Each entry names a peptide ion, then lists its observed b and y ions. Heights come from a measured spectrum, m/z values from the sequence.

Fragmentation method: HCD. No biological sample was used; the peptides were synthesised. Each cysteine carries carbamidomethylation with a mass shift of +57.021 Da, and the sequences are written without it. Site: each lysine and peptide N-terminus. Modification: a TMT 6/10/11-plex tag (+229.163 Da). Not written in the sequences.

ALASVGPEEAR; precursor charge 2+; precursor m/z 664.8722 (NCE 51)
	301.207|100 (b1)
	175.119|79 (y1)
	246.156|67 (y2)
	414.291|61 (b2)
	572.361|61 (b4)
	485.328|60 (b3)
	728.450|19 (b6)
	375.199|13 (y3)
	658.315|8 (y6)
	671.429|7 (b5)
	601.294|6 (y5)
	757.384|3 (y7)
	844.416|2 (y8)
	915.453|2 (y9)
	504.241|1 (y4)
	1028.537|1 (y10)

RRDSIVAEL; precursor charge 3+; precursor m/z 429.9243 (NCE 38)
	478.796|100 (b6 2+)
	132.102|65 (y1)
	372.719|58 (b4 2+)
	514.314|58 (b7 2+)
	429.261|57 (b5 2+)
	578.835|21 (b8 2+)
	329.203|19 (b3 2+)
	271.690|13 (b2 2+)

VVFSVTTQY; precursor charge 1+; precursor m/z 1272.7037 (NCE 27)
	761.476|100 (b5)
	862.524|80 (b6)
	662.407|68 (b4)
	1091.630|56 (b8)
	575.375|51 (b3)
	428.307|45 (b2)
	963.571|41 (b7)
	329.239|25 (b1)
	310.140|3 (y2)
	845.404|3 (y7)
	944.472|3 (y8)
	411.187|2 (y3)
	512.235|2 (y4)
	611.304|1 (y5)